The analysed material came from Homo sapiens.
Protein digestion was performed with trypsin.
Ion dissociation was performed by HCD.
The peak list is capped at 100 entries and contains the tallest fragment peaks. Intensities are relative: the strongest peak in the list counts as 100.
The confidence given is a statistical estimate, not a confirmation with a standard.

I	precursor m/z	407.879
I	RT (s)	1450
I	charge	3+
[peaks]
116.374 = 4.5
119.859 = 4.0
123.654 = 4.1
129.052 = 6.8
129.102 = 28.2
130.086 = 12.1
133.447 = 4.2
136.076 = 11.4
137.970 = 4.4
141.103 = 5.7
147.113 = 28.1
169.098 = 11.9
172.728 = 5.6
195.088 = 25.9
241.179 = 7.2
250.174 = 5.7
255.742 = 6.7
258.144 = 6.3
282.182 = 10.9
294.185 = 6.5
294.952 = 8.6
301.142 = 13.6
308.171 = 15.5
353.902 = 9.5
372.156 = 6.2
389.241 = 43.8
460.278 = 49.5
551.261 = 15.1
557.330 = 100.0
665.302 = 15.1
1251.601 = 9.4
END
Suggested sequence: GHLENNPALEK
Confidence in the match: very likely
Other possibilities: none
Chemical formula: C52H84N16O18 | Intensity explained: 76%
Assignments: 129.102 is y1-H2O | 130.086 is y1-NH3 | 141.103 is internal-PA-CO | 147.113 is y1 | 169.098 is internal-PA | 195.088 is b2 | 258.144 is y2-H2O | 282.182 is internal-PAL | 308.171 is b3 | 389.241 is y3 | 460.278 is y4 | 551.261 is b5 | 557.330 is y5 | 665.302 is b6